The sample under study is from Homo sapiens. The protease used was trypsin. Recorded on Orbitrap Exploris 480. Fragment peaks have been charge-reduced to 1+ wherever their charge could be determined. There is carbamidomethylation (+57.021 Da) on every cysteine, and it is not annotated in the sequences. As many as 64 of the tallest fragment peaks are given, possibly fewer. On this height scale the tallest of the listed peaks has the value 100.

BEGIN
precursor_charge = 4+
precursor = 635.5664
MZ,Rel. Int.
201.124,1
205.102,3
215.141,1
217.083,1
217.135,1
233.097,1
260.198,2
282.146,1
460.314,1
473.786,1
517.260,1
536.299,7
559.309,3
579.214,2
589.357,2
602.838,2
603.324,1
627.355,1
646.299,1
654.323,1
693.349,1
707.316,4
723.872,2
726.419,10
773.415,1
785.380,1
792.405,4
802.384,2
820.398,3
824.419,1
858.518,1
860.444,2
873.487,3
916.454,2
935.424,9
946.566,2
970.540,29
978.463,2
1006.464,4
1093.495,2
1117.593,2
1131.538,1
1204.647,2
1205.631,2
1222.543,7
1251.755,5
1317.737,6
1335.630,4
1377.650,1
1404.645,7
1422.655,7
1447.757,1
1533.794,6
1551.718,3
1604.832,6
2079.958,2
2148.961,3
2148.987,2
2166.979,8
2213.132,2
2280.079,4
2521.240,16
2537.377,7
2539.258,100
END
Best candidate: [-17.0265]-QSQHDKIDASELSFPFHESILK (99%)
Mods: cyclisation to pyroglutamate on the N-terminus | Calculated mass: 2538.2391 Da | Error: -1.0 ppm | Backbone bonds with an ion: 17 of 21 | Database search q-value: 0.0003 | Species: Homo sapiens | Precursor neutral mass: 2538.236 Da | Order not shown by the fragments: Q1-Q3, H4-D5, L21-K22
Annotation: [(2539.258, "prec"), (970.540, "y8"), (726.419, "y6"), (935.424, "b8"), (2166.979, "b19"), (1404.645, "b13-18"), (1222.543, "b11"), (1422.655, "b13"), (1317.737, "y11"), (1533.794, "y13"), (1604.832, "y14"), (1335.630, "b12"), (707.316, "b6"), (1006.464, "b9"), (792.405, "a7"), (2280.079, "b20"), (2148.961, "b19-18"), (873.487, "y7"), (1551.718, "b14-18"), (559.309, "y9^2+"), (820.398, "b7"), (579.214, "b5"), (260.198, "y2"), (2079.958, "b18"), (1117.593, "y9"), (1204.647, "y10"), (2213.132, "y19"), (860.444, "y15^2+"), (589.357, "y5"), (802.384, "b7-18"), (978.463, "a9"), (1093.495, "b10"), (201.124, "internal-LS"), (217.083, "internal-SE"), (460.314, "y4"), (1131.538, "b20-18^2+")]